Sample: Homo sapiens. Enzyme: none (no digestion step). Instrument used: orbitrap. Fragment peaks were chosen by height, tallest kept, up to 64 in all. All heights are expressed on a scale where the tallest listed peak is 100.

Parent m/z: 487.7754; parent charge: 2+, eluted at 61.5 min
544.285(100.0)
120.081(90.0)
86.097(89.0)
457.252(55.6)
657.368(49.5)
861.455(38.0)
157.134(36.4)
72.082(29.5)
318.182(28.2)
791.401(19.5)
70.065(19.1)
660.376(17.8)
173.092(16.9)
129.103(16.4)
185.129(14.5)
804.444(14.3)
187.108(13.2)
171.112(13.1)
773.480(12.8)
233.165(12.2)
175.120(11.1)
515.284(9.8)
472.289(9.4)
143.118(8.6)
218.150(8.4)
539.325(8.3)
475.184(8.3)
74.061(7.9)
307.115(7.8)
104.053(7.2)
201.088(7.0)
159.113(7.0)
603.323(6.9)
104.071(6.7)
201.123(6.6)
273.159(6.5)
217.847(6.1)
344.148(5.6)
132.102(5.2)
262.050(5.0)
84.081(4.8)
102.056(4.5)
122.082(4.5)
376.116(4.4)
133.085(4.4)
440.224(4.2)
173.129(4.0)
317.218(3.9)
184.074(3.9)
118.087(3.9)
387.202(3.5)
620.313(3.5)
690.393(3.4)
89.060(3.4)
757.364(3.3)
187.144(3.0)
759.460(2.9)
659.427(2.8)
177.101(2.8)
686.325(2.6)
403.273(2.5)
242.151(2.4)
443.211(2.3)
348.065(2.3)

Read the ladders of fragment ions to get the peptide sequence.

From precursor m/z 487.7754 and charge 2+, the neutral mass comes to 973.536 Da.

y ladder (C-terminus first), start = water + proton (19.018):
y1 175.120: +156.102 = R
y ion 457.252: +282.132 = unidentified residues
y ion 544.285: +87.033 = S
y ion 657.368: +113.083 = L/I
y ion 804.444: +147.076 = F
y ion 861.455: +57.011 = G
Intact peptide (MH+) less the final y ion: 113.09 = L/I

b ladder as read from the N-terminus, with a proton (1.007) as the base:
b2 171.112: +170.105 = tentatively A + V, or G + L/I, order unknown
b3 318.182: +147.070 = F

The steps fix LGFLS[gap 282.132]R, where a mass stands for residues that they leave open. I and L are not distinguished.

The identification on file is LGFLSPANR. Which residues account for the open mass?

The gap of 282.132 is PAN, calculated 282.133.
Whole peptide: calculated 973.535 Da, measured 973.536.

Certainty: 99%
Peak assignments: 544.285: y5; 120.081: imm F; 86.097: imm L/I; 457.252: y4; 657.368: y6; 861.455: y8; 318.182: b3; 70.065: imm P; 804.444: y7; 171.112: b2; 175.120: y1; 143.118: a2; 201.123: internal LS; 440.224: y4-17; 173.129: internal LS-28